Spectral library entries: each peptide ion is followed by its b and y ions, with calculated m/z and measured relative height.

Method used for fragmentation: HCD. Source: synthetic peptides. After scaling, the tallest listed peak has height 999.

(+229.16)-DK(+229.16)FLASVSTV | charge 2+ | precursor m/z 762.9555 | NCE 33
<pre>
118.086   20 [y(1)]
219.134   120 [y(2)]
306.166   40 [y(3)]
345.197   110 [b(1)]
517.326   410 [b(5)^2]
560.842   999 [b(6)^2]
610.376   909 [b(7)^2]
653.892   959 [b(8)^2]
702.455   30 [b(2)]
704.416   370 [b(9)^2]
849.523   40 [b(3)]
962.608   80 [b(4)]
1033.645   90 [b(5)]
1120.677   90 [b(6)]
1180.714   30 [y(9)]
1219.745   70 [b(7)]
1306.777   50 [b(8)]
</pre>

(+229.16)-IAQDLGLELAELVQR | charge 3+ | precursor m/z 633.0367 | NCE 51
<pre>
175.119   250 [y(1)]
303.178   80 [y(2)]
343.254   310 [b(1)]
402.246   100 [y(3)]
414.291   270 [b(2)]
515.330   130 [y(4)]
542.350   180 [b(3)]
644.373   90 [y(5)]
657.377   999 [b(4)]
715.410   140 [y(6)]
770.461   150 [b(5)]
827.482   410 [b(6)]
828.494   200 [y(7)]
940.567   40 [b(7)]
957.536   30 [y(8)]
1069.609   20 [b(8)]
</pre>

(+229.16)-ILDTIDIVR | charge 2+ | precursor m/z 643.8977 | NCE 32
<pre>
175.119   428 [y(1)]
343.254   285 [b(1)]
387.271   856 [y(3)]
456.338   143 [b(2)]
571.365   500 [b(3)]
672.413   143 [b(4)]
716.430   500 [y(6)]
831.457   143 [y(7)]
900.524   999 [b(6)]
944.541   357 [y(8)]
1013.608   285 [b(7)]
1112.676   214 [b(8)]
</pre>

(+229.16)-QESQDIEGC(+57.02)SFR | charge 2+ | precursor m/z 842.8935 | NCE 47
<pre>
175.119   729 [y(1)]
322.187   170 [y(2)]
358.229   559 [b(1)]
409.219   100 [y(3)]
487.271   420 [b(2)]
569.250   50 [y(4)]
574.303   260 [b(3)]
626.271   450 [y(5)]
702.362   140 [b(4)]
817.389   999 [b(5)]
868.398   330 [y(7)]
930.473   80 [b(6)]
1116.537   80 [b(8)]
1198.516   70 [y(10)]
</pre>

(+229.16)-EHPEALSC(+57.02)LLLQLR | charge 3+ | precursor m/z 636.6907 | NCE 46
<pre>
175.119   200 [y(1)]
248.639   70 [b(2)^2]
288.203   50 [y(2)]
297.166   40 [b(3)^2]
359.213   539 [b(1)]
361.687   340 [b(4)^2]
397.206   170 [b(5)^2]
416.262   60 [y(3)]
453.748   20 [b(6)^2]
496.272   999 [b(2)]
497.264   270 [b(7)^2]
529.346   120 [y(4)]
593.324   20 [b(3)]
642.430   110 [y(5)]
722.367   80 [b(4)]
755.514   70 [y(6)]
793.404   40 [b(5)]
915.544   40 [y(7)]
1002.576   70 [y(8)]
1115.661   20 [y(9)]
1186.698   20 [y(10)]
</pre>

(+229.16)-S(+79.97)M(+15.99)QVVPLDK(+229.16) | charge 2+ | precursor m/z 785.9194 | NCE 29
<pre>
376.276   739 [y(1)]
397.169   170 [b(1)]
491.303   110 [y(2)]
604.387   20 [y(3)]
672.263   50 [b(3)]
701.440   999 [y(4)]
771.331   100 [b(4)]
800.508   250 [y(5)]
870.399   190 [b(5)]
899.576   60 [y(6)]
1027.635   40 [y(7)]
1080.536   10 [b(7)]
1174.670   30 [y(8)]
1195.563   50 [b(8)]
</pre>

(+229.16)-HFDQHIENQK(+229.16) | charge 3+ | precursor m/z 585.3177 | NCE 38
<pre>
184.118   20 [b(1)^2]
315.166   70 [b(3)^2]
367.229   190 [b(1)]
376.276   320 [y(1)]
379.195   150 [b(4)^2]
447.725   470 [b(5)^2]
499.285   80 [y(6)^2]
504.267   70 [b(6)^2]
504.334   190 [y(2)]
514.298   80 [b(2)]
568.788   50 [b(7)^2]
618.377   390 [y(3)]
625.809   40 [b(8)^2]
629.324   889 [b(3)]
694.362   30 [y(9)^2]
747.420   689 [y(4)]
757.383   999 [b(4)]
860.504   230 [y(5)]
894.442   170 [b(5)]
</pre>

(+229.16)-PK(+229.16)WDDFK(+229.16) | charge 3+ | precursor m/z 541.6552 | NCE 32
<pre>
342.744   180 [b(2)^2]
376.276   190 [y(1)]
435.784   100 [b(3)^2]
493.297   839 [b(4)^2]
523.344   569 [y(2)]
550.811   999 [b(5)^2]
624.345   60 [b(6)^2]
638.371   400 [y(3)]
648.871   40 [y(6)^2]
753.398   80 [y(4)]
939.477   60 [y(5)]
</pre>

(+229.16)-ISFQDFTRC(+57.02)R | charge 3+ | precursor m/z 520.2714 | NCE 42
<pre>
175.119   400 [y(1)]
296.653   110 [y(4)^2]
335.150   230 [y(2)]
343.254   420 [b(1)]
370.187   999 [y(5)^2]
427.701   60 [y(6)^2]
430.286   999 [b(2)]
491.730   60 [y(7)^2]
565.264   50 [y(8)^2]
577.355   350 [b(3)]
608.780   250 [y(9)^2]
705.413   90 [b(4)]
820.440   340 [b(5)]
</pre>

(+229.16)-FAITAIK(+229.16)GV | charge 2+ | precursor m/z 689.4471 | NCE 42
<pre>
377.239   819 [b(1)]
448.276   999 [b(2)]
532.366   559 [y(3)]
561.360   509 [b(3)]
602.397   100 [b(7)^2]
630.908   30 [b(8)^2]
645.450   240 [y(4)]
662.407   440 [b(4)]
716.487   200 [y(5)]
733.445   519 [b(5)]
817.534   240 [y(6)]
846.529   200 [b(6)]
930.619   90 [y(7)]
1001.656   110 [y(8)]
</pre>

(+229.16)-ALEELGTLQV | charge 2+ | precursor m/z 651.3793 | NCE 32
<pre>
118.086   20 [y(1)]
246.145   370 [y(2)]
301.207   50 [b(1)]
359.229   70 [y(3)]
414.291   80 [b(2)]
543.334   160 [b(3)]
672.377   799 [b(4)]
785.461   460 [b(5)]
842.482   549 [b(6)]
943.530   999 [b(7)]
1056.614   300 [b(8)]
1184.672   30 [b(9)]
</pre>